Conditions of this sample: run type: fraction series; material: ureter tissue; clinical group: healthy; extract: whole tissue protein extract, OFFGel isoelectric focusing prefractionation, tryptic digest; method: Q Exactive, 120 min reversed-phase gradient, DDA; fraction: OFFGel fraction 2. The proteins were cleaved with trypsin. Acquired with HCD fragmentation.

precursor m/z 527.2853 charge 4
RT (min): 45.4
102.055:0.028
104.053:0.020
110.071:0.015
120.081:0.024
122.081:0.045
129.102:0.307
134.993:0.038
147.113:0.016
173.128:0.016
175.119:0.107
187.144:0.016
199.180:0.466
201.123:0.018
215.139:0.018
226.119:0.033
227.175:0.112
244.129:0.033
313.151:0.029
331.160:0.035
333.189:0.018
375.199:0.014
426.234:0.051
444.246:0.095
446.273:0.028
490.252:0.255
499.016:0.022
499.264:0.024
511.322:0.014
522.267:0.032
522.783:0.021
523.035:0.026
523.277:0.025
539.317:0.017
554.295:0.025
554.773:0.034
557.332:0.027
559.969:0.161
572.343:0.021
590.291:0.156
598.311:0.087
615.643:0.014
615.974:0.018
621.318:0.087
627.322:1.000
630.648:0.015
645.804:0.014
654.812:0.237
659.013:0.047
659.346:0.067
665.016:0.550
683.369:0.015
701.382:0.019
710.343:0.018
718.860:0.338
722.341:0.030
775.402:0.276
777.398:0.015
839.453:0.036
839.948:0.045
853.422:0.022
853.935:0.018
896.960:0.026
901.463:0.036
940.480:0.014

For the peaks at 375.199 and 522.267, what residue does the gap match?
The gap amounts to 147.068; the matching residue is phenylalanine (F) at residue mass 147.068.

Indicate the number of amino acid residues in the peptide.
The peptide has 18 residues.

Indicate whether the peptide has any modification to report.
Modifications to report: none.

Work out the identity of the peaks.
175.12 [y1+], 375.20 [y3+], 522.27 [y4+], 722.34 [y6+], 490.25 [y8++], 554.77 [y9++], 590.29 [y10++], 654.81 [y11++], 718.86 [y12++], 775.40 [y13++], 839.45 [y14++], 559.97 [y14+++], 896.96 [y15++], 598.31 [y15+++], 940.48 [y16++], 627.32 [y16+++], 665.02 [y17+++], 499.02 [y17++++], 227.18 [b2+], 557.33 [b5+], 645.80 [y11-H2O++], 710.34 [y12-NH3++], 539.32 [b5-H2O+], 199.18 [a2+], 522.78 [precursor-H2O++++], 173.13 [int. LS-CO], 201.12 [int. LS], 244.13 [int. DK], 313.15 [int. SDK-H2O], 331.16 [int. SDK], 444.25 [int. LSDK], 102.06 [imm E], 120.08 [imm F], 499.26 [y17++++ iso1], 523.04 [precursor-H2O++++ iso1], 839.95 [y14++ iso1]

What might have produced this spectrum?
LLSDKLKEAETRAEFAER
Conf.: high, 99%
Other contenders: -